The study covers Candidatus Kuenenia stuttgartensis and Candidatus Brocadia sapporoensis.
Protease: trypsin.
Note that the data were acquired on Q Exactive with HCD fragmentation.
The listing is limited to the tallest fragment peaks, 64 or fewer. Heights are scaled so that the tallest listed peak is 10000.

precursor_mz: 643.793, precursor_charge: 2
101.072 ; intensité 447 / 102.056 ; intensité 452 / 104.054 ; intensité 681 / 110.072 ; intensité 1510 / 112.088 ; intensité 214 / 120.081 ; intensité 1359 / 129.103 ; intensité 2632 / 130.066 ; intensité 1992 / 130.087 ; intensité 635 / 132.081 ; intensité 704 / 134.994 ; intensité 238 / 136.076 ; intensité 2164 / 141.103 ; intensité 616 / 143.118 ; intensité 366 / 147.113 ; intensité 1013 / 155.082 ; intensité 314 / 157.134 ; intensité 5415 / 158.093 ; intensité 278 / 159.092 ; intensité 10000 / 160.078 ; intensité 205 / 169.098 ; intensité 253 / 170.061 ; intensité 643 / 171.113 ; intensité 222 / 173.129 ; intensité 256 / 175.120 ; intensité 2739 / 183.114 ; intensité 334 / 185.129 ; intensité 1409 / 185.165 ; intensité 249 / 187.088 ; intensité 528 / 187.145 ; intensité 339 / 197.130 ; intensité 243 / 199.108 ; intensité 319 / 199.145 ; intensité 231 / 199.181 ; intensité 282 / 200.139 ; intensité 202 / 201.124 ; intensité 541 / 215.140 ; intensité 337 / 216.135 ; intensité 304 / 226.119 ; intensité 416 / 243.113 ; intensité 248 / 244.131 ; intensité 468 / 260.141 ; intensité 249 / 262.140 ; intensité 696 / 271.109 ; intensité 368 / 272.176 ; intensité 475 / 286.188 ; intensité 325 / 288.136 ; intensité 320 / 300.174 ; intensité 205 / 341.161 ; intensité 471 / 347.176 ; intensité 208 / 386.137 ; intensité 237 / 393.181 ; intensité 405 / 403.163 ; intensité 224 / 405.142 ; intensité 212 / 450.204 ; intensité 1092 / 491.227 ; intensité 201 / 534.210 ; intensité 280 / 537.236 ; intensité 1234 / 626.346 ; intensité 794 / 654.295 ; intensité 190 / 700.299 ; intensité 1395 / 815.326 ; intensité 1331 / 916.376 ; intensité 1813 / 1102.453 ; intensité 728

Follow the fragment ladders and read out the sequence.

The precursor at m/z 643.793 with charge 2+ has a neutral mass of 1285.571 Da.

With water plus a proton (19.018) as the starting point, the y ladder from the C-terminus reads:
y1 147.113: +128.095 = K
y2 262.140: +115.027 = tentatively D
y3 393.181: +131.041 = M
y4 450.204: +57.023 = G
y5 537.236: +87.032 = S
y6 700.299: +163.063 = Y
y7 815.326: +115.027 = D
y8 916.376: +101.050 = T
y9 1102.453: +186.077 = W
Spacing between the final y ion and MH+: 184.13 = a gap that fits A + L/I (order open)

The steps fix {184.13}WTDYSGM{115.027}K, where a mass stands for residues that they leave open.

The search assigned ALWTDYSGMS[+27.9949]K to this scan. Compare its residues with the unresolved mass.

AL accounts for the 184.13 gap (calc. 184.121).
S[+27.9949] accounts for the 115.027 gap (calc. 115.027).
The peptide's calculated mass is 1285.565 Da.

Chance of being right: 90%
Assignments: 104.054 imm(M), 129.103 y1-H2O, 130.087 y1-NH3, 136.076 imm(Y), 147.113 y1, 157.134 a2, 159.092 imm(W), 185.129 b2, 244.131 y2-H2O, 260.141 internal WT-CO, 262.140 y2, 272.176 internal LW-CO, 288.136 internal WT, 300.174 internal LW, 393.181 y3, 403.163 internal WTD, 450.204 y4, 537.236 y5, 700.299 y6, 815.326 y7, 916.376 y8, 1102.453 y9